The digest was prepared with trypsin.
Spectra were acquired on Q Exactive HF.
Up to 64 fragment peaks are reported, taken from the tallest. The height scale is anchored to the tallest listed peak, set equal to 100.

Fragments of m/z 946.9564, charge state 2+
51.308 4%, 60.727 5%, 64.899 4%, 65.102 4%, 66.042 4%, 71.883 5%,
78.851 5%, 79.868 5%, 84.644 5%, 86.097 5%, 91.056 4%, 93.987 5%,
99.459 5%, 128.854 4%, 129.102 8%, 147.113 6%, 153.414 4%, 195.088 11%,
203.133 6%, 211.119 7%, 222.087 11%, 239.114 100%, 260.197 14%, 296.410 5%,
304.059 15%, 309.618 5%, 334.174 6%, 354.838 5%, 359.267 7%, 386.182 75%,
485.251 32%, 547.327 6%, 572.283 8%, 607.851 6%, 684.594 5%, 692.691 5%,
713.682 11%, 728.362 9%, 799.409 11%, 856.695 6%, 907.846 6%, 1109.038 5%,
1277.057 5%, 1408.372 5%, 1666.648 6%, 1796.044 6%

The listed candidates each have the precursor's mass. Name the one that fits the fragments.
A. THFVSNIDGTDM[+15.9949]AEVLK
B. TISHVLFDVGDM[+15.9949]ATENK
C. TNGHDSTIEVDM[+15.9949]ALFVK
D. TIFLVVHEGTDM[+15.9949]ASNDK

A

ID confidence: very strong
Ions assigned:
ion	m/z
y1	147.113
y2	260.197
y3	359.267
b2	239.114
b3	386.182
b4	485.251
b5	572.283
b7	799.409
y1-18	129.102
a2	211.119
internal-FVS	334.174
imm L/I	86.097